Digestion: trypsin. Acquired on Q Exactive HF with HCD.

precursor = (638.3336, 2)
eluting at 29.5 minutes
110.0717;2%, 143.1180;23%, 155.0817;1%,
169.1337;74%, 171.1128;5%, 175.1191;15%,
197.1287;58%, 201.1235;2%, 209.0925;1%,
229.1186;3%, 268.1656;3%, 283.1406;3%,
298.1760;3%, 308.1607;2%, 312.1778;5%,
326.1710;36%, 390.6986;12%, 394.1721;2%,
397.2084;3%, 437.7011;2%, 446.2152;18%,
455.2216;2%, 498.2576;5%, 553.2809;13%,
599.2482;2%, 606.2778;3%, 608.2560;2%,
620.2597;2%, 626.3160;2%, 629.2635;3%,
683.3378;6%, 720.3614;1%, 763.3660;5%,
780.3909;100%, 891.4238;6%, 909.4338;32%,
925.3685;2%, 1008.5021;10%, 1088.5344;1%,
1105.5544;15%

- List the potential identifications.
  AVPVEPGQWHR (0.99)

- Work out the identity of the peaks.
  110.0717 → imm(H)
143.1180 → a(2)
155.0817 → internal PG
169.1337 → internal VP-CO
171.1128 → b(2)
175.1191 → y(1)
197.1287 → internal VP
201.1235 → internal VE-CO
229.1186 → internal VE
268.1656 → b(3)
283.1406 → internal PGQ
308.1607 → internal PVE-H2O
312.1778 → y(2)
326.1710 → internal PVE
390.6986 → y(6)++
446.2152 → y(7)-H2O++
455.2216 → y(7)++
498.2576 → y(3)
553.2809 → y(9)++
606.2778 → internal PGQWH
626.3160 → y(4)
683.3378 → y(5)
763.3660 → y(6)-NH3
780.3909 → y(6)
891.4238 → y(7)-H2O
909.4338 → y(7)
1008.5021 → y(8)
1088.5344 → y(9)-NH3
1105.5544 → y(9)

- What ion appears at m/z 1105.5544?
  At m/z 1105.5544 the ion is y(9), which denotes the last 9 residues (PVEPGQWHR), charge 1+.